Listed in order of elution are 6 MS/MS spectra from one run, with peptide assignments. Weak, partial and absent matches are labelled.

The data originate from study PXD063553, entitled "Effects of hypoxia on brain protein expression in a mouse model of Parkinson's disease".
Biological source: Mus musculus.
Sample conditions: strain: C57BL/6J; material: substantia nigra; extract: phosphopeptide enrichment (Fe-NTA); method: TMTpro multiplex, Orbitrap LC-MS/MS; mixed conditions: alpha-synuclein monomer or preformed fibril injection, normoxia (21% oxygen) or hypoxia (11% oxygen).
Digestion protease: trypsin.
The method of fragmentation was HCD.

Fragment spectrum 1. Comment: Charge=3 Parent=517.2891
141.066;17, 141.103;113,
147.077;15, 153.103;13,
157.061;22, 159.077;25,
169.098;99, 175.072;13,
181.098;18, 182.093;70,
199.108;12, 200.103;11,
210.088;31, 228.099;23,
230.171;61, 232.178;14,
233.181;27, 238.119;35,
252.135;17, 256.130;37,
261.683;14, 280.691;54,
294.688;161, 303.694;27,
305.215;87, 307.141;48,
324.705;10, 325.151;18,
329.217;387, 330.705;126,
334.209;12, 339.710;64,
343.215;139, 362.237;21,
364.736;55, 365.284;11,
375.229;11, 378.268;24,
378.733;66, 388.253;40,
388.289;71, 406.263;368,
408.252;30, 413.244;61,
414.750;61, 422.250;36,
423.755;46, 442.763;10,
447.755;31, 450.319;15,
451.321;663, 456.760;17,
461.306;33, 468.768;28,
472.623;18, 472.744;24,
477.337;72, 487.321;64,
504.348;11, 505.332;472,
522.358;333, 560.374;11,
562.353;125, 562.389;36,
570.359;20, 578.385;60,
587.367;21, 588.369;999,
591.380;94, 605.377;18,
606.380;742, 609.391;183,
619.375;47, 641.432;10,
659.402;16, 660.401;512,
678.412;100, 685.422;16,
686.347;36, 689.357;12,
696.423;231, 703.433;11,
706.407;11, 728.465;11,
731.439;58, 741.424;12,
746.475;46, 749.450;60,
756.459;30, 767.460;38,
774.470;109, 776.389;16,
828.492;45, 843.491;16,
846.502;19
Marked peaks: 141.066 int(SA-H2O), 141.103 int(PA-CO), 159.077 int(SA), 169.098 int(PA), 181.098 int(TP-H2O), 199.108 int(TP), 261.683 y(2) 2+, 305.215 whole tag, 339.710 y(4)-H3PO4 2+, 375.229 y(5)-H3PO4 2+, 378.268 a(1), 406.263 b(1), 423.755 y(6)-H3PO4 2+, 451.321 y(1), 472.744 y(6) 2+, 477.337 a(2), 487.321 b(2)-H2O, 504.348 y(2)-H2O, 505.332 b(2), 522.358 y(2), 578.385 a(3), 588.369 b(3)-H2O, 591.380 y(3)-H2O, 606.380 b(3), 609.391 y(3), 678.412 y(4)-H3PO4, 685.422 b(4)-H2O, 703.433 b(4), 746.475 a(5), 749.450 y(5)-H3PO4, 756.459 b(5)-H2O, 774.470 b(5), 776.389 y(4), 843.491 b(6)-H3PO4, 846.502 y(6)-H3PO4
Top candidate: (+304.21)-TVTPAS(+79.97)SAK(+304.21)
Reliability: probable
PTMs: a TMTpro tag on the N-terminus, phosphorylation on S6 and a TMTpro tag on K9
Molecular formula: C52[13C]14H115N12[15N]4O23P
Monoisotopic mass: 1548.8410 Da
Share of listed intensity explained: 61%
Cleavages seen: 8 of 8
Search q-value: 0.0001
From protein: Dihydropyrimidinase-related protein 2 (Dpysl2, O08553)

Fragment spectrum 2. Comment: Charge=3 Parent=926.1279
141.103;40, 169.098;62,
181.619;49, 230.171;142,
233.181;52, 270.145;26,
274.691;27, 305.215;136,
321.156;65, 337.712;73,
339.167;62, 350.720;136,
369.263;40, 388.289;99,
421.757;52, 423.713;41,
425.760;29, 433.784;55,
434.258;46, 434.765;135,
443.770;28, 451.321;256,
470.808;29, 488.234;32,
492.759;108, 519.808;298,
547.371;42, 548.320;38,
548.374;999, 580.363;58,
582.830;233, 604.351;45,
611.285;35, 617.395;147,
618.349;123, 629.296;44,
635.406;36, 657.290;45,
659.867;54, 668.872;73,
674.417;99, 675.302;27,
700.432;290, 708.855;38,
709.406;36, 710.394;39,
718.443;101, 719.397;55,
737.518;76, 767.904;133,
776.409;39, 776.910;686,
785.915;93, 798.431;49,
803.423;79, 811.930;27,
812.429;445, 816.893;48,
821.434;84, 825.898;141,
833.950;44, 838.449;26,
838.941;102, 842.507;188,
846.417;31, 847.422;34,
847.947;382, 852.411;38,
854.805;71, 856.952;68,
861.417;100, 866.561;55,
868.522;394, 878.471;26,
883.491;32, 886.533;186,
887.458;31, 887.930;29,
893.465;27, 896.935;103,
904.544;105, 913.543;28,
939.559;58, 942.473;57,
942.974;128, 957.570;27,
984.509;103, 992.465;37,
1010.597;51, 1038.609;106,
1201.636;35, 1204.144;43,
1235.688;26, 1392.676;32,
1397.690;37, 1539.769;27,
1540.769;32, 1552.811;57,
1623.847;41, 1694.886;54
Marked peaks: 141.103 int(AP-CO), 169.098 int(AP), 270.145 int(PAT), 274.691 y(2) 2+, 305.215 whole tag, 369.263 b(1) 2+, 433.784 b(2) 2+, 443.770 y(6)-H3PO4 2+, 451.321 y(1), 492.759 y(6) 2+, 519.808 b(4) 2+, 548.320 b(5) 2+, 548.374 y(2), 582.830 b(6)-H3PO4 2+, 617.395 y(3)-H3PO4, 618.349 b(7)-H3PO4 2+, 668.872 b(8)-H3PO4 2+, 708.855 b(8)-H2O 2+, 718.443 y(4)-H3PO4, 719.397 b(9)-H3PO4 2+, 737.518 b(1), 776.910 b(10)-H3PO4 2+, 812.429 b(11)-H3PO4 2+, 816.893 b(10)-H2O 2+, 825.898 b(10) 2+, 847.947 b(12)-H3PO4 2+, 852.411 b(11)-H2O 2+, 861.417 b(11) 2+, 866.561 b(2), 886.533 y(6)-H3PO4, 887.458 y(5), 887.930 b(12)-H2O 2+, 893.465 parent-H3PO4 3+, 896.935 b(12) 2+, 957.570 y(7)-H3PO4, 984.509 y(6), 1038.609 b(4), 1235.688 b(7)-H3PO4, 1552.811 b(10)-H3PO4, 1623.847 b(11)-H3PO4, 1694.886 b(12)-H3PO4
Top candidate: (+304.21)-K(+304.21)EGDGS(+79.97)ATTDAAPATS(+79.97)PK(+304.21)
Reliability: probable
Alternative assignments: (+304.21)-K(+304.21)EGDGS(+79.97)ATTDAAPAT(+79.97)SPK(+304.21), unlikely
PTMs: a TMTpro tag on the N-terminus, a TMTpro tag on K1, phosphorylation on S6, phosphorylation on S16 and a TMTpro tag on K18
Molecular formula: C93[13C]21H191N23[15N]6O45P2
Monoisotopic mass: 2775.3551 Da
Share of listed intensity explained: 58%
Cleavages seen: 10 of 17
From protein: Neuromodulin (Gap43, P06837)

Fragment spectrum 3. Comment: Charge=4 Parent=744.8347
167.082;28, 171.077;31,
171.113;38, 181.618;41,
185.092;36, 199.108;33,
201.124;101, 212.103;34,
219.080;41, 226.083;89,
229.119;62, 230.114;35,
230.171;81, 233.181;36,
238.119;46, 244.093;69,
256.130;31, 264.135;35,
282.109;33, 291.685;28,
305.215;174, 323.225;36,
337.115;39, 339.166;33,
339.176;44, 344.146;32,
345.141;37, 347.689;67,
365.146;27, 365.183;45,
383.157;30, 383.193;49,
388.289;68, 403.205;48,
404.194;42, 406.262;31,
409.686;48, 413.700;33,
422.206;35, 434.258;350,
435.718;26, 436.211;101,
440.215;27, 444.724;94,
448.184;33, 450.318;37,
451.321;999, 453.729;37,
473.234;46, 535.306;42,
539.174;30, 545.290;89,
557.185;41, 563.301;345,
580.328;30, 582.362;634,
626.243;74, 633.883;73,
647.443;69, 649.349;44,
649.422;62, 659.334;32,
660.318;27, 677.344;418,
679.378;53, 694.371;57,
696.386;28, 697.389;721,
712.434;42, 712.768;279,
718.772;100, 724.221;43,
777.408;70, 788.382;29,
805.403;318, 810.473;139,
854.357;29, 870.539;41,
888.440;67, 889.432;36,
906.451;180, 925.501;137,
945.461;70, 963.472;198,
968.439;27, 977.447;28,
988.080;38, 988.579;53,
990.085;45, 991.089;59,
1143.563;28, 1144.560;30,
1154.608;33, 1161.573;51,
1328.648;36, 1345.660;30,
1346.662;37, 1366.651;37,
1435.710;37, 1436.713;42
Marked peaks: 171.113 int(PT-CO), 199.108 int(PT), 201.124 int(DL-CO), 212.103 int(QT-H2O), 226.083 int(EN-H2O), 229.119 int(DL), 230.114 int(QT), 238.119 int(TGP-H2O), 244.093 int(EN), 256.130 int(TGP), 291.685 y(2) 2+, 305.215 whole tag, 344.146 int(DLD), 345.141 int(DTQ), 406.262 a(1), 434.258 b(1), 451.321 y(1), 535.306 a(2), 545.290 b(2)-H2O, 563.301 b(2), 582.362 y(2), 649.349 a(3), 659.334 b(3)-H2O, 660.318 b(3)-NH3, 677.344 b(3), 679.378 y(3)-H2O, 697.389 y(3), 724.221 int(PS(+79.97)DTQD), 777.408 a(4), 788.382 b(4)-NH3, 805.403 b(4), 810.473 y(4), 888.440 b(5)-H2O, 889.432 b(5)-NH3, 906.451 b(5), 925.501 y(5), 945.461 b(6)-H2O, 963.472 b(6), 1143.563 b(8)-H2O, 1144.560 b(8)-H2O 13C, 1154.608 y(7), 1161.573 b(8), 1345.660 b(10)-H3PO4, 1346.662 b(10)-H3PO4 13C, 1435.710 y(10)-H3PO4, 1436.713 y(10)-H3PO4 13C
Top candidate: (+304.21)-EENQTGPTTT(+79.97)PS(+79.97)DTQDLDMK(+304.21)
Reliability: likely
Alternative assignments: (+304.21)-EENQTGPTT(+79.97)TPS(+79.97)DTQDLDMK(+304.21), unlikely; (+304.21)-EENQTGPTT(+79.97)T(+79.97)PSDTQDLDMK(+304.21), unlikely
From protein: Paralemmin-1 (Palm, Q9Z0P4)

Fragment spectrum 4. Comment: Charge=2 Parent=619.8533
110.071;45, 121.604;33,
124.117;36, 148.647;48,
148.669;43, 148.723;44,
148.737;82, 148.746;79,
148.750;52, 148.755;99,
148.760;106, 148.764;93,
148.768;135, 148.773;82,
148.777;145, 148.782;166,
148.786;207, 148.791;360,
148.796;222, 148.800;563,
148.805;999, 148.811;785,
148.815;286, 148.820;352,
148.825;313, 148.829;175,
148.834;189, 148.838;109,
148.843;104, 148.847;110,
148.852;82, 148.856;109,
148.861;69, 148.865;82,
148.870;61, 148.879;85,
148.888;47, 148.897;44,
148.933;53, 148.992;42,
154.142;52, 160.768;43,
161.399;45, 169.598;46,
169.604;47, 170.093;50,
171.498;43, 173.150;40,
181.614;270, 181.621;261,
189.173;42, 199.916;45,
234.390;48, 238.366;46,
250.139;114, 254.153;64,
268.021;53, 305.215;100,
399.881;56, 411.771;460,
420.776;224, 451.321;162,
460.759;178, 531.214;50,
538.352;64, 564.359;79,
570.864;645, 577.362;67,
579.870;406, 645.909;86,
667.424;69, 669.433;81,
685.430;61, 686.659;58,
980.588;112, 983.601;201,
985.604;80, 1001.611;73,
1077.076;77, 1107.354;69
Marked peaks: no ion series assigned
Top candidate: unassigned

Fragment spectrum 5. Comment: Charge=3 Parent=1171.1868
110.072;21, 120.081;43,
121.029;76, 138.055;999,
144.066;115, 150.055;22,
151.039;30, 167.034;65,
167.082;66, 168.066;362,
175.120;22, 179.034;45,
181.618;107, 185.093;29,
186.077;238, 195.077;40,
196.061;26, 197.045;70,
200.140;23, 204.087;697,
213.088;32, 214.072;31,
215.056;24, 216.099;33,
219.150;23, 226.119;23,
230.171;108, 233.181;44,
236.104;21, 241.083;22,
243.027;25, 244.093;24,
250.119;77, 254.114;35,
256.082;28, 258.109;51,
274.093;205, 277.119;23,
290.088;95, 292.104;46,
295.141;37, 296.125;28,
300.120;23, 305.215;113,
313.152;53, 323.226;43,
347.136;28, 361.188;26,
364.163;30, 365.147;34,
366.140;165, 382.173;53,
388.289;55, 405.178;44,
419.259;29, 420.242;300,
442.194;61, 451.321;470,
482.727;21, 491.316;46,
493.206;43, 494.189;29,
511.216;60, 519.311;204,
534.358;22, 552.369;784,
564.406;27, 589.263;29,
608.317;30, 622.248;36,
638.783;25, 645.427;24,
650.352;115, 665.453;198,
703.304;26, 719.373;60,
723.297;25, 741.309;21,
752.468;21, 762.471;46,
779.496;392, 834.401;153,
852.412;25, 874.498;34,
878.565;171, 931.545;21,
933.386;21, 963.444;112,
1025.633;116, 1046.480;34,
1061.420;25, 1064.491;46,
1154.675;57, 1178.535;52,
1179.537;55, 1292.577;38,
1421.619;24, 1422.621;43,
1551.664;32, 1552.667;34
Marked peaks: 120.081 immonium F, 295.141 int(PSQ-H2O), 305.215 whole tag, 313.152 int(PSQ), 361.188 int(FVN), 405.178 int(QEF), 420.242 b(1), 442.194 int(PSQE), 451.321 y(1), 491.316 a(2), 519.311 b(2), 534.358 y(2)-H2O, 552.369 y(2), 589.263 int(PSQEF), 650.352 b(3), 665.453 y(3), 719.373 b(4)-H3PO4, 762.471 y(4)-NH3, 779.496 y(4), 834.401 b(5)-H3PO4, 878.565 y(5), 963.444 b(6)-H3PO4, 1025.633 y(6), 1061.420 b(6), 1064.491 b(7)-H3PO4, 1154.675 y(7), 1178.535 b(8)-H3PO4, 1179.537 b(8)-H3PO4 13C, 1292.577 b(9)-H3PO4, 1421.619 b(10)-H3PO4
Top candidate: (+304.21)-DVMS(+79.97)DETNNEETES(+79.97)PSQEFVNITK(+304.21)
Reliability: likely
Alternative assignments: (+304.21)-DVMS(+79.97)DETNNEETESPS(+79.97)QEFVNITK(+304.21), unlikely
From protein: Microtubule-associated protein 1B (Map1b, P14873)

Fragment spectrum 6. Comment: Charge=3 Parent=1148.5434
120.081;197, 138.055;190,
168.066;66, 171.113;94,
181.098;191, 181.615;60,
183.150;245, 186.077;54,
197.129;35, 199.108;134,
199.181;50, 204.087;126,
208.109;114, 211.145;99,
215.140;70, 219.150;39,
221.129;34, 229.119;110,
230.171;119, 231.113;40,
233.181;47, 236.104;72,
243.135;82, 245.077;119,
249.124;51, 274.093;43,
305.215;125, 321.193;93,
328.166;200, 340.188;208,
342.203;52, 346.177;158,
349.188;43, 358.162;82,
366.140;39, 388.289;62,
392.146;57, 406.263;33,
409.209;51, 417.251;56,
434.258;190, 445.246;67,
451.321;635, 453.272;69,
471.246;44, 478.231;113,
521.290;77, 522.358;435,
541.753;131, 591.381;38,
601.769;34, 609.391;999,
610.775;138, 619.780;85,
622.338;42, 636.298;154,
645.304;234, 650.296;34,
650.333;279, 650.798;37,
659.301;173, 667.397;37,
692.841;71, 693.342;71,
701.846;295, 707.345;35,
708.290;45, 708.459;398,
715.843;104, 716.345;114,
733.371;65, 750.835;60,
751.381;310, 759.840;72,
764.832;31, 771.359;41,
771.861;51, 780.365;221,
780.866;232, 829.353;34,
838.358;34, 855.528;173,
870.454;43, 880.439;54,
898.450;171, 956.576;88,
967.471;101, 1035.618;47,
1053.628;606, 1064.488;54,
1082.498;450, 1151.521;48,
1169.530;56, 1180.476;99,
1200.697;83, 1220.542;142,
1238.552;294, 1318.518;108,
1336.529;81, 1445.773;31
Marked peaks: 120.081 immonium F, 171.113 int(PT-CO), 181.098 int(PT-H2O), 183.150 int(PI-CO), 199.108 int(PT), 211.145 int(PI), 215.140 int(IE-CO), 221.129 int(TF-CO), 229.119 int(ID), 231.113 int(TF-H2O), 243.135 int(IE), 245.077 int(DE), 249.124 int(TF), 305.215 whole tag, 328.166 int(FPT-H2O), 340.188 int(PIE), 342.203 int(IID), 346.177 int(FPT), 358.162 int(IDE), 392.146 int(DEF), 406.263 a(1), 434.258 b(1), 445.246 int(PTFV), 451.321 y(1), 453.272 int(PIEI), 471.246 int(EIID), 521.290 b(2), 522.358 y(2), 591.381 y(3)-H2O, 609.391 y(3), 622.338 a(3), 650.333 b(3), 708.459 y(4), 733.371 b(4)-H2O, 751.381 b(4), 855.528 y(5), 870.454 a(5), 880.439 b(5)-H2O, 898.450 b(5), 956.576 y(6), 967.471 b(6)-H3PO4, 1035.618 y(7)-H2O, 1053.628 y(7), 1082.498 b(7)-H3PO4, 1169.530 b(8)-H3PO4, 1180.476 b(7), 1200.697 y(8), 1336.529 b(9)-H3PO4
Top candidate: (+304.21)-ESETFS(+79.97)DSS(+79.97)PIEIIDEFPTFVSAK(+304.21)
Reliability: confident
PTMs: a TMTpro tag on the N-terminus, phosphorylation on S6, phosphorylation on S9 and a TMTpro tag on K24
Molecular formula: C136[13C]14H231N27[15N]4O56P2
Monoisotopic mass: 3442.6007 Da
Share of listed intensity explained: 63%
Cleavages seen: 14 of 23
From protein: Reticulon-4 (Rtn4, Q99P72)